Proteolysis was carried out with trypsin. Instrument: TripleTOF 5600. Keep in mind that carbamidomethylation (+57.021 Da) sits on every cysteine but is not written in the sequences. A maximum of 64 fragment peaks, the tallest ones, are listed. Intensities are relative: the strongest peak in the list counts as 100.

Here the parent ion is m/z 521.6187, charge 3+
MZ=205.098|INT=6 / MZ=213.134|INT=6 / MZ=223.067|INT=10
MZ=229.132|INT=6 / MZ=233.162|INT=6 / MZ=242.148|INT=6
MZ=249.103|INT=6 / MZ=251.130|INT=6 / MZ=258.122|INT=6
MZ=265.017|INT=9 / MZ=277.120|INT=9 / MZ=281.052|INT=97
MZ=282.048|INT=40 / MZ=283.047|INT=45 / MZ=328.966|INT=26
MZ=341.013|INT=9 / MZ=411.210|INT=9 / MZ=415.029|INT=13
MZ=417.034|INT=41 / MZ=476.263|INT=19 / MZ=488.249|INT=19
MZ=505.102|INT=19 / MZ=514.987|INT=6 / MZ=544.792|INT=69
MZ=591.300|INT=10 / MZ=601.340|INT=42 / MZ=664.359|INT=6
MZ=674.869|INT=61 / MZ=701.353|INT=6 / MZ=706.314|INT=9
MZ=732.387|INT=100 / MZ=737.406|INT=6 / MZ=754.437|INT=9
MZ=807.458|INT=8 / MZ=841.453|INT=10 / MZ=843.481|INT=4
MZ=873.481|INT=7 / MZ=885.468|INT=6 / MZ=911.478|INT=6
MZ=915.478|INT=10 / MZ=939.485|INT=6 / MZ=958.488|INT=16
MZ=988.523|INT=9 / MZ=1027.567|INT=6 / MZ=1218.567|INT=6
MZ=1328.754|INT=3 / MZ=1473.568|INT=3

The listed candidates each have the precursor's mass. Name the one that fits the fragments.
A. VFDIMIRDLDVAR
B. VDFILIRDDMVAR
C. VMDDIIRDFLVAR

B
Count the b and y ions that match: 3 for A, 8 for B and 1 for C.

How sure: secure
Fragment annotation: 476.263 = y4, 591.300 = y5, 706.314 = y6, 488.249 = y8²⁺, 544.792 = y9²⁺, 601.340 = y10²⁺, 674.869 = y11²⁺, 732.387 = y12²⁺, 229.132 = y2-NH3, 958.488 = y8-NH3